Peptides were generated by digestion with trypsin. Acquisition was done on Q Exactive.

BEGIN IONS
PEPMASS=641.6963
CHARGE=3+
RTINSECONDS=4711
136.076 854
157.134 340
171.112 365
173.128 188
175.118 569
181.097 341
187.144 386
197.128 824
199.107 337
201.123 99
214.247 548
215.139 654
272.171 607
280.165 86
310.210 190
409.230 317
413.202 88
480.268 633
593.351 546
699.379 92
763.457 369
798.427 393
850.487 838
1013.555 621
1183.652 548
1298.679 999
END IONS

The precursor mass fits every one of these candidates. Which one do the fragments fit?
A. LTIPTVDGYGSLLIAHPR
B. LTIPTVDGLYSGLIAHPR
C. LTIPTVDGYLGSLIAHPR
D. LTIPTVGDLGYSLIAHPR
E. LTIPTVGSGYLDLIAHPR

B fits best. b and y ions matched: 10 for A, 13 for B, 11 for C, 10 for D and 9 for E.

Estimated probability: 99%
Fragment matches: 136.076 is immonium Y, 171.112 is int GL, 173.128 is int TV-CO, 175.118 is y1, 181.097 is int PT-H2O, 187.144 is a2, 197.128 is b2-H2O, 199.107 is int PT, 201.123 is int TV, 215.139 is b2, 272.171 is y2, 310.210 is b3-H2O, 409.230 is y3, 413.202 is int PTVD, 480.268 is y4, 593.351 is y5, 699.379 is y13^2, 763.457 is y7, 798.427 is y15^2, 850.487 is y8, 1013.555 is y9, 1183.652 is y11, 1298.679 is y12